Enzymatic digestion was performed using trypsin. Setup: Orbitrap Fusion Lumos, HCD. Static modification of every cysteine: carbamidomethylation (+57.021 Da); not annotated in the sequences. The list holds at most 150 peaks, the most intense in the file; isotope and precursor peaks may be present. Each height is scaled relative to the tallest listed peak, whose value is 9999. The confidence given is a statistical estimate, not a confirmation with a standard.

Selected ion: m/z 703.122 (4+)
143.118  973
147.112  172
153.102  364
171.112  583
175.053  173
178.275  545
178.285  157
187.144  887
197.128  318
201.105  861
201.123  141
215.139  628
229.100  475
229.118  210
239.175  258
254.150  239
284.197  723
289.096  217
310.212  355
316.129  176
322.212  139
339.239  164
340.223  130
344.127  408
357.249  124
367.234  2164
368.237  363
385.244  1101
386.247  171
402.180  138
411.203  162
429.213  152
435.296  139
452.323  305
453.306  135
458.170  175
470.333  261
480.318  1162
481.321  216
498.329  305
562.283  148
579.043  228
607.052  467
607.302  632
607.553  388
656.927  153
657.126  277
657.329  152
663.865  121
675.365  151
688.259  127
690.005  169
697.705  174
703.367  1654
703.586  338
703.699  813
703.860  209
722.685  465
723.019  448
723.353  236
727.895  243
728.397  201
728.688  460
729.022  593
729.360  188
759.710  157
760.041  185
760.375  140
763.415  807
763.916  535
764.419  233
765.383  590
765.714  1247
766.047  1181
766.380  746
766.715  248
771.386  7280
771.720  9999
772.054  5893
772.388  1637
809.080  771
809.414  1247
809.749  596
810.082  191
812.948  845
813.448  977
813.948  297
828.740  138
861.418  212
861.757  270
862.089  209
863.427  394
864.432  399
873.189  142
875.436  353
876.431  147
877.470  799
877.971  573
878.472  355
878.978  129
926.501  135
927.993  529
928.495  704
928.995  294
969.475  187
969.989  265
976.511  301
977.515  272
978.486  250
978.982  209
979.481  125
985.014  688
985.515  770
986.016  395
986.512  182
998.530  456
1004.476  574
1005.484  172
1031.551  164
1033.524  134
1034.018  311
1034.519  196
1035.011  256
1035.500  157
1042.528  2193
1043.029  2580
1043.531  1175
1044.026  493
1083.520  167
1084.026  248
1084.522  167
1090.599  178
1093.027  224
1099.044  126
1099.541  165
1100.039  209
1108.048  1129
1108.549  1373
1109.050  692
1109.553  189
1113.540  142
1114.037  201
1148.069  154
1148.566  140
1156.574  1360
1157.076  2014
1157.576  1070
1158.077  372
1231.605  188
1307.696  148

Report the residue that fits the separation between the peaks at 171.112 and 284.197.
The match is leucine or isoleucine (L/I): gap 113.085, residue mass 113.084.

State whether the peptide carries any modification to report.
No, there is none to report.

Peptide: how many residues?
It contains 24 residues.

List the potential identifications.
GLLTIPMDNTEVAQWLRENPRLDK
Posterior probability: 99%

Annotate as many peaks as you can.
147.112	y1
663.865	y10^2
727.895	y11^2
763.415	y12^2
812.948	y13^2
877.470	y14^2
927.993	y15^2
985.014	y16^2
1042.528	y17^2
1108.048	y18^2
1156.574	y19^2
771.386	y19^3
809.080	y20^3
171.112	b2
284.197	b3
385.244	b4
498.329	b5
1033.524	y17-H2O^2
1034.018	y17-NH3^2
1099.044	y18-H2O^2
1148.069	y19-NH3^2
153.102	b2-H2O
367.234	b4-H2O
480.318	b5-H2O
143.118	a2
357.249	a4
470.333	a5
187.144	internal-LT-CO
197.128	internal-LT-H2O
201.105	internal-PM-CO
201.123	internal-EV-CO
215.139	internal-LT
229.100	internal-PM
229.118	internal-EV
344.127	internal-PMD
458.170	internal-PMDN
688.259	internal-PMDNTE
368.237	b4-H2O isotope
386.247	b4 isotope
481.321	b5-H2O isotope
728.397	y11^2 isotope
763.916	y12^2 isotope
764.419	y12^2 2nd isotope
771.720	y19^3 isotope
772.054	y19^3 2nd isotope
772.388	y19^3 3rd isotope
809.414	y20^3 isotope
809.749	y20^3 2nd isotope
810.082	y20^3 3rd isotope
813.448	y13^2 isotope
813.948	y13^2 2nd isotope
877.971	y14^2 isotope
878.472	y14^2 2nd isotope
878.978	y14^2 3rd isotope
928.495	y15^2 isotope
928.995	y15^2 2nd isotope
985.515	y16^2 isotope
986.016	y16^2 2nd isotope
986.512	y16^2 3rd isotope
1034.519	y17-NH3^2 isotope
1043.029	y17^2 isotope
1043.531	y17^2 2nd isotope
1044.026	y17^2 3rd isotope
1099.541	y18-H2O^2 isotope
1100.039	y18-H2O^2 2nd isotope
1108.549	y18^2 isotope
1109.050	y18^2 2nd isotope
1109.553	y18^2 3rd isotope
1148.566	y19-NH3^2 isotope
1157.076	y19^2 isotope
1157.576	y19^2 2nd isotope
1158.077	y19^2 3rd isotope
Another precursor seems to contribute: EWLLGMLGAESAK (2+), giving b2 316.129, b3 429.213, y6 562.283, y7 675.365, y9 863.427, y10 976.511